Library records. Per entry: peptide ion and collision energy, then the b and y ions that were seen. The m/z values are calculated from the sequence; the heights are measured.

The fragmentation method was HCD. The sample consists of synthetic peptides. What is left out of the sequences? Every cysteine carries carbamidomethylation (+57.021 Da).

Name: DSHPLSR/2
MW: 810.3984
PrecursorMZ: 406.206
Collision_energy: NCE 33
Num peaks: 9
175.119 13 y1
236.648 3 y4^2+
262.151 3 y2
305.177 8 y5^2+
340.125 6 b3
348.693 1 y6^2+
375.235 4 y3
472.288 100 y4
609.347 4 y5

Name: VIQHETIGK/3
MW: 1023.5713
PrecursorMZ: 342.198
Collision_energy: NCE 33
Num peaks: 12
147.113 36 y1
204.134 100 y2
213.160 4 b2
317.218 22 y3
342.687 26 y6^2+
406.717 2 y7^2+
418.266 34 y4
478.277 1 b4
547.309 28 y5
607.320 1 b5
684.367 33 y6
812.426 3 y7

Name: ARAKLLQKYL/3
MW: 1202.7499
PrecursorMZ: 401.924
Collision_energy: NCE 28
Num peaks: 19
132.102 59 y1
214.142 7 b4^2+
228.146 12 b2
270.684 47 b5^2+
295.165 20 y2
299.183 8 b3
327.227 20 b6^2+
332.705 8 y5^2+
391.256 7 b7^2+
423.260 25 y3
427.278 85 b4
455.303 100 b8^2+
488.813 2 y8^2+
536.835 54 b9^2+
540.362 34 b5
551.319 22 y4
653.446 15 b6
664.403 12 y5
781.504 27 b7

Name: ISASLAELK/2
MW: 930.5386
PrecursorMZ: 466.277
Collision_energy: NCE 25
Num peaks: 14
147.113 2 y1
201.123 38 b2
260.197 7 y2
272.160 2 b3
359.193 3 b4
366.219 2 y7^2+
389.239 3 y3
409.735 1 y8^2+
460.277 9 y4
573.361 9 y5
660.393 26 y6
672.356 2 b7
731.430 81 y7
818.462 100 y8

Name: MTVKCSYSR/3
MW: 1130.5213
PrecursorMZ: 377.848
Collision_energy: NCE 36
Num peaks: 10
175.119 20 y1
233.095 2 b2
262.151 16 y2
400.690 10 y6^2+
425.214 11 y3
450.224 1 y7^2+
512.246 40 y4
672.277 100 y5
800.372 44 y6
899.440 2 y7

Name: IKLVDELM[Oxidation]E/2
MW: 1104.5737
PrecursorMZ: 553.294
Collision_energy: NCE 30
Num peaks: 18
148.060 51 y1
242.186 37 b2
295.096 100 y2
349.708 3 b6^2+
355.270 14 b3
406.250 10 b7^2+
408.180 26 y3
454.339 21 b4
479.768 5 b8^2+
537.222 2 y4
569.366 15 b5
652.249 10 y5
698.408 32 b6
751.318 3 y6
811.492 59 b7
864.402 10 y7
958.528 18 b8
992.497 9 y8